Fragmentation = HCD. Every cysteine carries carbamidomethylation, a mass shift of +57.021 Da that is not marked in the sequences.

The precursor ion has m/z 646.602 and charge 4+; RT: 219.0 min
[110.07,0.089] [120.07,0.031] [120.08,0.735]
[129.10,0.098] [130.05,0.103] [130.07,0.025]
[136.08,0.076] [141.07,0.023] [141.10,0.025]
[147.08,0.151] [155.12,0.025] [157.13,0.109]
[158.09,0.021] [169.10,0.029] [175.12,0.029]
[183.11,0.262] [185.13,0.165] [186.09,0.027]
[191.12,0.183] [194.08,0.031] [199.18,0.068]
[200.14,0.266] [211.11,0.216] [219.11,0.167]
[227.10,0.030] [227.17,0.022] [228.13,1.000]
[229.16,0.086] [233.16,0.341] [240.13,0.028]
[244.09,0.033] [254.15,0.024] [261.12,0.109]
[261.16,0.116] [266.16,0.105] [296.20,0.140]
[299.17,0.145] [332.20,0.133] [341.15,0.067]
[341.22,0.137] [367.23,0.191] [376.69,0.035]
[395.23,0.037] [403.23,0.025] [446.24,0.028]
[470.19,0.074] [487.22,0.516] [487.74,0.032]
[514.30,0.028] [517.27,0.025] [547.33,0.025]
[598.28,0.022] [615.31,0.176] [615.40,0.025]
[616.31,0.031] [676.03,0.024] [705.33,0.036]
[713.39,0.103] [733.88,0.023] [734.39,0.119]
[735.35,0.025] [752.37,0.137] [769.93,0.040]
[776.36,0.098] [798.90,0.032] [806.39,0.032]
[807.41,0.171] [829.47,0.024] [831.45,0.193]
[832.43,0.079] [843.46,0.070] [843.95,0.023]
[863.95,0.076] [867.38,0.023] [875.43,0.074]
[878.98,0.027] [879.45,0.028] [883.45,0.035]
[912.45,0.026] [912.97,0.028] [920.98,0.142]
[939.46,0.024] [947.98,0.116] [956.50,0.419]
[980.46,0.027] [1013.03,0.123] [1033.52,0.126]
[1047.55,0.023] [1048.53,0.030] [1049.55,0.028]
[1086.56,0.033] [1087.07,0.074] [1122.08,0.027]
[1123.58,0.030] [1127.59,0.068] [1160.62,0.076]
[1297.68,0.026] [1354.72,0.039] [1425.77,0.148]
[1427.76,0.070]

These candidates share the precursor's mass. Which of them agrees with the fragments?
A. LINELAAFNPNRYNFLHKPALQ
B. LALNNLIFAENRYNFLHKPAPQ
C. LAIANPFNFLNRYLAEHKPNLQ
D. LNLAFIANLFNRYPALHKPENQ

Result: D, LNLAFIANLFNRYPALHKPENQ. Matched b and y ions by option: 4 for A, 4 for B, 3 for C and 17 for D.

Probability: 99%
Labelled peaks:
228.13  b2
120.08  Imm-F
487.22  y4
956.50  y16++
233.16  internal-FI-CO
200.14  a2
211.11  b2-NH3
191.12  internal-AF-CO
615.31  y5
807.41  y13++
219.11  internal-AF
185.13  internal-LA
147.08  y1
299.17  internal-NLA
920.98  y15++
341.22  b3
752.37  y6
332.20  internal-LAF
1013.03  y17++
947.98  y16-NH3++
261.16  internal-FI
261.12  y2
157.13  internal-LA-CO
266.16  internal-HK
130.05  y1-NH3
110.07  Imm-H
136.08  Imm-Y
863.95  y14++
470.19  y4-NH3
1087.07  y18++ isotope
341.15  internal-PEN
395.23  b4-NH3
376.69  y6++
1086.56  y18++
244.09  y2-NH3
798.90  y13-NH3++
227.10  internal-PE
169.10  internal-PA
186.09  internal-AN
1122.08  y19++
912.45  y15-NH3++
547.33  internal-PALHK
141.10  internal-PA-CO
517.27  y9++
735.35  y6-NH3
403.23  internal-AFIA
733.88  y12++
598.28  y5-NH3
158.09  internal-AN-CO